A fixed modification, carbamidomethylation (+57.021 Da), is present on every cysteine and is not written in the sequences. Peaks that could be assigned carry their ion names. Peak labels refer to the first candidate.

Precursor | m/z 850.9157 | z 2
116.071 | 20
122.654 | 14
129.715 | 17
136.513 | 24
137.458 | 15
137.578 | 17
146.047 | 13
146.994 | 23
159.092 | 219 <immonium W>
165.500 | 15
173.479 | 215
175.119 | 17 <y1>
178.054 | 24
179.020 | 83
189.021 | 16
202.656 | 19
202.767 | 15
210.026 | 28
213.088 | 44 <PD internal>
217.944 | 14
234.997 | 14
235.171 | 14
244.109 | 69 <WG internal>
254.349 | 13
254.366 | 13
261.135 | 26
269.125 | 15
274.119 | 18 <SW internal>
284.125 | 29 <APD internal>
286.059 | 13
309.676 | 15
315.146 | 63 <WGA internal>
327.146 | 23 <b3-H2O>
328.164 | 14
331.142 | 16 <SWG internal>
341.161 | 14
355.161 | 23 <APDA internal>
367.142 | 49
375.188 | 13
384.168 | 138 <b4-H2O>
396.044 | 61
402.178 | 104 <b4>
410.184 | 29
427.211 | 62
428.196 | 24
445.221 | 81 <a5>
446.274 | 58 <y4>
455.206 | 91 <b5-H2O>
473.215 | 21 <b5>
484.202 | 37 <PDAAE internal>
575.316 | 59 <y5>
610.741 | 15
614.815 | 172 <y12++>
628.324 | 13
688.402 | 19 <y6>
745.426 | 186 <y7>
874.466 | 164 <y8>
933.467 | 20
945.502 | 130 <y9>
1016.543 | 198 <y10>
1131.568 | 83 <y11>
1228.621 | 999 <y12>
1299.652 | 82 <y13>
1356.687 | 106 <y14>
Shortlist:
* ASWGAPDAAEGIETGLR [almost certain]
PTMs: none | Bonds covered: 12 of 16 | Protein match: Membrane protein, putative (DVU_2485, Q728W7) | Taxon: Nitratidesulfovibrio vulgaris | Order taken from the database: A1-W3, T14-L16

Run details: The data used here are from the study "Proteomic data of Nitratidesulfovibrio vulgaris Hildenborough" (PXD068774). The sample was prepared from Nitratidesulfovibrio vulgaris str. Hildenborough. The sample: strain: Hildenborough DSM 644; material: whole cell pellet; treatment: no sulfamethoxazole; dose: 0 µM; medium: hydrogen, acetate, sulfate; time: day 31, late stationary phase; extract: tryptic digest of crude extract. Protein digestion was performed with trypsin. Instrument = Orbitrap Fusion; fragmentation = HCD.